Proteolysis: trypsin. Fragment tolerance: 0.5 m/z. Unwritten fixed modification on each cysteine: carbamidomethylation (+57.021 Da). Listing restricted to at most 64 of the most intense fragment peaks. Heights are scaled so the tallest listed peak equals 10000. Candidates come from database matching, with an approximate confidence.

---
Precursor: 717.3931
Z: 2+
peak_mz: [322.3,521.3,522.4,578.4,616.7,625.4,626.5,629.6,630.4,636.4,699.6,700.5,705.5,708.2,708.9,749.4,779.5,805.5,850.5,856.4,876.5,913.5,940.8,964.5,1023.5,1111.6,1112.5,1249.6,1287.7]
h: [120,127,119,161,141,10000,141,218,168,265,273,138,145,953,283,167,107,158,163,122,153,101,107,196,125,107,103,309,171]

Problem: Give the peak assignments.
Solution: y4 (521.3); y5 (578.4); y11++ (625.4); parent-H2O++ (708.2); b8 (856.4); b9 (913.5); y11 (1249.6); b12 (1287.7)

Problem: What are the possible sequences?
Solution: AIPEFANLGNLFK
Chance of being right: 0.99